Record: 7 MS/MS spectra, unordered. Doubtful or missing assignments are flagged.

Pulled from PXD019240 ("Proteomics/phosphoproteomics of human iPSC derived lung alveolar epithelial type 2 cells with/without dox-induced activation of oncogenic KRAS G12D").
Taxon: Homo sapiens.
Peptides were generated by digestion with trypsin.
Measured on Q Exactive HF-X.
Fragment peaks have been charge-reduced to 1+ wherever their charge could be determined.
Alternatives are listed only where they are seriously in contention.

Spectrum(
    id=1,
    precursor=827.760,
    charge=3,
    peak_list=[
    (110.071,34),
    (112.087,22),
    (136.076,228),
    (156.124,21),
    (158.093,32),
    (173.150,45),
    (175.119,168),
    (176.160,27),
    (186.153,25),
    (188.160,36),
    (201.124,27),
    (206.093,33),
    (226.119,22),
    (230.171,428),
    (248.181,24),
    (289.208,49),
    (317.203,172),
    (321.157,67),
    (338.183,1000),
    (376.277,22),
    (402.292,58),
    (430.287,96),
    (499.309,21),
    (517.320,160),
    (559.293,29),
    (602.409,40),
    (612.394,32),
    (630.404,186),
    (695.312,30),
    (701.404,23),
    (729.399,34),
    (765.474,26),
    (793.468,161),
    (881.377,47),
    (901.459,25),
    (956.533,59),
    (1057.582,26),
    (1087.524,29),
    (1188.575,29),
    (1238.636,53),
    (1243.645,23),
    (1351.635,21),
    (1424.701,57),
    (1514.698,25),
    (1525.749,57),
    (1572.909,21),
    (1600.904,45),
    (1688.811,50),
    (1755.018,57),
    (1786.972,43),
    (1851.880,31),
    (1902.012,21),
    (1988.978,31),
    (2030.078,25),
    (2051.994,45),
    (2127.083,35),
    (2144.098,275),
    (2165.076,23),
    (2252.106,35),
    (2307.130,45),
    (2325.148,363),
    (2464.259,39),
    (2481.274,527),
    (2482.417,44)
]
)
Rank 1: [TMT6plex]-SISLYYTGEK[TMT6plex]GQ[Deamidated]NQDYR
Estimated probability: 90%
Other contenders: none close
Molecular formula: C104[13C]8H171N25[15N]2O36
Intensity explained: 79%
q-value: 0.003
Taxon: Homo sapiens
Fragment annotation: imm(R-NH3) at 112.087, imm(Y) at 136.076, y1-NH3+ at 158.093, y1+ at 175.119, internal IS at 201.124, whole tag at 230.171, a1+ at 289.208, b1+ at 317.203, y2-NH3+ at 321.157, y2+ at 338.183, a2+ at 402.292, b2+ at 430.287, b3-H2O+ at 499.309, b3+ at 517.320, a4+ at 602.409, b4-H2O+ at 612.394, b4+ at 630.404, y5+ at 695.312, a5+ at 765.474, b5+ at 793.468, y7+ at 881.377, b6+ at 956.533, b7+ at 1057.582, y8+ at 1238.636, b9+ at 1243.645, y10+ at 1424.701, y11+ at 1525.749, a10+ at 1572.909, b10+ at 1600.904, y12+ at 1688.811, b12+ at 1786.972, y13+ at 1851.880, y15+ at 2051.994, b15-NH3+ at 2127.083, b15+ at 2144.098, y16+ at 2165.076, precursor+ at 2481.274

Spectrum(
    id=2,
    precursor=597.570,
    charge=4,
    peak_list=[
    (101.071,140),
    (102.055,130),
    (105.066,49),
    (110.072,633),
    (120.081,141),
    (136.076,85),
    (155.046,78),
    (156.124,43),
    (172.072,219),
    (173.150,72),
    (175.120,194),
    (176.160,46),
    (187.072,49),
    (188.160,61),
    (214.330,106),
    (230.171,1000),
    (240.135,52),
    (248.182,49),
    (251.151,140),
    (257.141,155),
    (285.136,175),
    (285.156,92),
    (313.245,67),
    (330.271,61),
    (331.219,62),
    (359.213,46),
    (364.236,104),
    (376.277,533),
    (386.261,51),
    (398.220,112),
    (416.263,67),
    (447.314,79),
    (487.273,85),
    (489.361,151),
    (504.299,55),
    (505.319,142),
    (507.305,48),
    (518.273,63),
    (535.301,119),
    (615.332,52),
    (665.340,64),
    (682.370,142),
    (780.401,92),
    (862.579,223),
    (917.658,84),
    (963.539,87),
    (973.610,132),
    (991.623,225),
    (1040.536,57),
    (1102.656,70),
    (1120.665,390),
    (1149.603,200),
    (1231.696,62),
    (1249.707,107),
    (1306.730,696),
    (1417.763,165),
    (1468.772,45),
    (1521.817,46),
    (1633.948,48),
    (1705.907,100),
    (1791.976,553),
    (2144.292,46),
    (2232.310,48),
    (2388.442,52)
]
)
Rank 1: GNLLHFPSSQGEEEK[TMT6plex]EK[TMT6plex]
Estimated probability: 99%
Other contenders: none close
Molecular formula: C99[13C]8H169N25[15N]2O34
Intensity explained: 70%
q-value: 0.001
Taxon: Homo sapiens
Fragment annotation: imm(Q) at 101.071, imm(E) at 102.055, imm(H) at 110.072, imm(F) at 120.081, b2-NH3+ at 155.046, b2+ at 172.072, internal GE at 187.072, whole tag at 230.171, internal LH at 251.151, internal HF-CO at 257.141, internal HF at 285.136, b3+ at 285.156, internal LLH at 364.236, y1+ at 376.277, internal LHF at 398.220, y2+ at 505.319, a5+ at 507.305, b5-NH3+ at 518.273, b5+ at 535.301, b6-NH3+ at 665.340, b6+ at 682.370, y3+ at 862.579, y4-H2O+ at 973.610, y4+ at 991.623, y5-H2O+ at 1102.656, y5+ at 1120.665, y6-H2O+ at 1231.696, y6+ at 1249.707, y7+ at 1306.730, y8-NH3+ at 1417.763, y9+ at 1521.817, y11+ at 1705.907

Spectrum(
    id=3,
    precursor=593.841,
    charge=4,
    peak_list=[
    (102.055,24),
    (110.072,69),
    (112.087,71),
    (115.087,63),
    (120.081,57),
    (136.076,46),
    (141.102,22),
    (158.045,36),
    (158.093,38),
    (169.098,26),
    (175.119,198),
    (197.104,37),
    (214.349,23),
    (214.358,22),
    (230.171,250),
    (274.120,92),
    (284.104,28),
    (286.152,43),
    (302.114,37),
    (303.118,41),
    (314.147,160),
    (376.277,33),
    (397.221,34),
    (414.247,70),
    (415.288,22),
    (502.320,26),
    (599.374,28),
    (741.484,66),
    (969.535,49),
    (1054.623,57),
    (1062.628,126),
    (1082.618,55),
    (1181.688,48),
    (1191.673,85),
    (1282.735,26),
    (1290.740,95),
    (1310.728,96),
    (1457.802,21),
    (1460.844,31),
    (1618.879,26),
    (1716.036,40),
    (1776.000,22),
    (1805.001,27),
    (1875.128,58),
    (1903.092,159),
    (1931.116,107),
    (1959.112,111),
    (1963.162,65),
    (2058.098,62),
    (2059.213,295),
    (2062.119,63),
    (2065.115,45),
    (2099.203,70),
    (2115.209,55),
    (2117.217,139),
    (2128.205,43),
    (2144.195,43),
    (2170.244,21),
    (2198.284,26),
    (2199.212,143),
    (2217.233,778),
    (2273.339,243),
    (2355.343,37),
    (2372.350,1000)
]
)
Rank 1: [TMT6plex]-GRPSGK[Succinyl]GIVEFSGK[TMT6plex]PAAR
Estimated probability: 35%
Other contenders: none close
Fragment annotation: imm(E) at 102.055, imm(R-NH3) at 112.087, imm(F) at 120.081, y1-NH3+ at 158.093, y1+ at 175.119, whole tag at 230.171, y4-NH3+ at 397.221, y4+ at 414.247, b7+ at 969.535, a8+ at 1054.623, y8+ at 1062.628, b8+ at 1082.618, b9+ at 1181.688, y9+ at 1191.673, a10+ at 1282.735, y10+ at 1290.740, b10+ at 1310.728, b11+ at 1457.802, y12+ at 1460.844, a14+ at 1931.116, b14+ at 1959.112, precursor+ at 2372.350

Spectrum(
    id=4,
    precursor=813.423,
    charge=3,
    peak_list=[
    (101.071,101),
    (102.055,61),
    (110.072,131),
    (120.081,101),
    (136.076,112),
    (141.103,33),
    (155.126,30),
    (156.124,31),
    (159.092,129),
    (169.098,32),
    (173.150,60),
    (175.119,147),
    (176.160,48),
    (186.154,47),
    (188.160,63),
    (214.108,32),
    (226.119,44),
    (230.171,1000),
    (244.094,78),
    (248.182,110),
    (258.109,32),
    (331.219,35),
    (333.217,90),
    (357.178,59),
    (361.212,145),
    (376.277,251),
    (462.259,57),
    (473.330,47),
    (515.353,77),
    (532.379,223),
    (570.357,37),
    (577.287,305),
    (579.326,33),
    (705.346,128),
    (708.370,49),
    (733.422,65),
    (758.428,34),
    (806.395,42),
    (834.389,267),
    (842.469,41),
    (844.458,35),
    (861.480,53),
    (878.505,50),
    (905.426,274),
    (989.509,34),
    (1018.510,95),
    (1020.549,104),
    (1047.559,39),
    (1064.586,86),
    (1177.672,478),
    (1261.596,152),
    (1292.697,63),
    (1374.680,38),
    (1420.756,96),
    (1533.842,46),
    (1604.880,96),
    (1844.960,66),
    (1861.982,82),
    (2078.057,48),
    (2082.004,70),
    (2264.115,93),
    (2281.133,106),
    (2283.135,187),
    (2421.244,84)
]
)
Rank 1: [TMT6plex]-MTDQEAIQDLWQW[Dioxidation]RK[TMT6plex]
Estimated probability: 90%
Other contenders: none close
Molecular formula: C102[13C]8H170N26[15N]2O32S
Intensity explained: 71%
Taxon: Homo sapiens
Fragment annotation: imm(Q) at 101.071, imm(E) at 102.055, imm(W) at 159.092, whole tag at 230.171, internal DQ at 244.094, internal QE at 258.109, a1+ at 333.217, internal IQD at 357.178, b1+ at 361.212, y1+ at 376.277, b2+ at 462.259, y2-NH3+ at 515.353, y2+ at 532.379, b3+ at 577.287, b4+ at 705.346, y3-NH3+ at 733.422, a5+ at 806.395, b5+ at 834.389, y4-NH3+ at 861.480, y4+ at 878.505, b6+ at 905.426, b7+ at 1018.510, y5-NH3+ at 1047.559, y5+ at 1064.586, y6+ at 1177.672, b9+ at 1261.596, y7+ at 1292.697, b10+ at 1374.680, y8+ at 1420.756, y9+ at 1533.842, y10+ at 1604.880, y12-NH3+ at 1844.960, y12+ at 1861.982, y14+ at 2078.057

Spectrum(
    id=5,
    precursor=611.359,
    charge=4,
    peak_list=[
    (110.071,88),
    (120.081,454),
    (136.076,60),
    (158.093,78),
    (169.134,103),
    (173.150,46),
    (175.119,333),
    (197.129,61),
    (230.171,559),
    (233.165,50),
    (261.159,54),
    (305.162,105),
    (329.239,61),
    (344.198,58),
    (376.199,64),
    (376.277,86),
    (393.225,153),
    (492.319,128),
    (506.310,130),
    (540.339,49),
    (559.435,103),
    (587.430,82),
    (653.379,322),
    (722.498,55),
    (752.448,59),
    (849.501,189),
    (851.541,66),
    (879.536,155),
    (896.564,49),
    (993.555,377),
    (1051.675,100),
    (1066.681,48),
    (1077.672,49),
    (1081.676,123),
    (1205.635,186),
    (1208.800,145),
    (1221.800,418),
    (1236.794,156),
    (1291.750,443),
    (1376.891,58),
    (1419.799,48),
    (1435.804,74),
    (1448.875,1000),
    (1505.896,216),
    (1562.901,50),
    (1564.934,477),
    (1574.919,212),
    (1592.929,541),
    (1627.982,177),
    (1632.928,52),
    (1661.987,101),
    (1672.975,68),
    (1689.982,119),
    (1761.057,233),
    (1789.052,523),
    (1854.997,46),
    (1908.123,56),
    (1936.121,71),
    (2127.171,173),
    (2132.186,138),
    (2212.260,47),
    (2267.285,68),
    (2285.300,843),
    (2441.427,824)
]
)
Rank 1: unknown

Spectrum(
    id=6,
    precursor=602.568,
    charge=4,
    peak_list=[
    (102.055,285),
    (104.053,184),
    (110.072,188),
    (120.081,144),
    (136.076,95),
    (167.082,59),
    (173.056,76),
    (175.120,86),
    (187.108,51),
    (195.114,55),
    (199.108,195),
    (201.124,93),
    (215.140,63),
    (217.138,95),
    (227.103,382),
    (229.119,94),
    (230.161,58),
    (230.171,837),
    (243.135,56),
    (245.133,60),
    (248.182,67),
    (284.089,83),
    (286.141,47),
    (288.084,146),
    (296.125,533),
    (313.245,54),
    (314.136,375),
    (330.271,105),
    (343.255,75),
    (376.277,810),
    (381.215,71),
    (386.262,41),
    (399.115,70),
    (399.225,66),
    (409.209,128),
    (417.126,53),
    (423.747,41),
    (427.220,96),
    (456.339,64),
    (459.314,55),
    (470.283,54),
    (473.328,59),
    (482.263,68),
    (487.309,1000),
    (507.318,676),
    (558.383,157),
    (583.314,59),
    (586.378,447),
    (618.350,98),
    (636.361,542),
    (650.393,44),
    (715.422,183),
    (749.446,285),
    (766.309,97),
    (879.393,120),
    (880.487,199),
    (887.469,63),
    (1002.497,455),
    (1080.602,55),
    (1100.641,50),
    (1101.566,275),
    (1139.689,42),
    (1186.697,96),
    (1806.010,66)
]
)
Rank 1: K[TMT6plex]EVEGDDVPESIMLEMK[TMT6plex]
Estimated probability: 98%
Other contenders: none close
Molecular formula: C98[13C]8H177N21[15N]2O35S2
Intensity explained: 81%
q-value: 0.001
Taxon: Homo sapiens
Fragment annotation: imm(E) at 102.055, imm(M) at 104.053, internal GD at 173.056, internal PE-CO at 199.108, internal SI at 201.124, internal LE-CO at 215.140, internal IM-CO at 217.138, internal PE at 227.103, internal EV at 229.119, whole tag at 230.171, internal LE at 243.135, internal IM at 245.133, internal VEG at 286.141, internal GDD at 288.084, internal PES-H2O at 296.125, internal PES at 314.136, a1+ at 330.271, y1+ at 376.277, internal EGDD at 417.126, internal PESI at 427.220, a2+ at 459.314, b2-NH3+ at 470.283, b2+ at 487.309, y2+ at 507.318, a3+ at 558.383, b3+ at 586.378, y3-H2O+ at 618.350, y3+ at 636.361, b4+ at 715.422, y4+ at 749.446, y5+ at 880.487, b6+ at 887.469, b7+ at 1002.497, y7+ at 1080.602, b8+ at 1101.566

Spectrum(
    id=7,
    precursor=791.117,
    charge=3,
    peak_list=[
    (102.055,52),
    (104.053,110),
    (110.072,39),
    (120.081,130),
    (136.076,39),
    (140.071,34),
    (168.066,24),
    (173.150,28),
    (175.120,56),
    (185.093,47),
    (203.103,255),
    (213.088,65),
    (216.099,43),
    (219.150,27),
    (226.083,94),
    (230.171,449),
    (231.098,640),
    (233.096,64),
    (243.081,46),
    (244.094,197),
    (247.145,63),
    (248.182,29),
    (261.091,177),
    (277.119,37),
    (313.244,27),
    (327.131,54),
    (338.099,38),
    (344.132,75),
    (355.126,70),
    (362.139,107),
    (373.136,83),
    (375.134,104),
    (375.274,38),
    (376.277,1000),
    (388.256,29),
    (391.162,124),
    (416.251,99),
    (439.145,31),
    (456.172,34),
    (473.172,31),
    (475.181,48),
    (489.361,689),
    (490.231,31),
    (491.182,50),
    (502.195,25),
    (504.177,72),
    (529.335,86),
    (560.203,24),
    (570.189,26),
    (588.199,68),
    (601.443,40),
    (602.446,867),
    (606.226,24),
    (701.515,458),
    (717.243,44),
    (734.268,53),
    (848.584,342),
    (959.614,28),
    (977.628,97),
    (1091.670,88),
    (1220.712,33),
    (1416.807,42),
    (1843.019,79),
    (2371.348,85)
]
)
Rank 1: [TMT6plex]-WLPLTDSQIVQK[TMT6plex]EAER
Estimated probability: 40%
Other contenders: none close
Fragment annotation: imm(E) at 102.055, y1+ at 175.120, whole tag at 230.171, a1+ at 388.256, b1+ at 416.251, b2+ at 529.335, y10+ at 1416.807, y14+ at 1843.019, precursor+ at 2371.348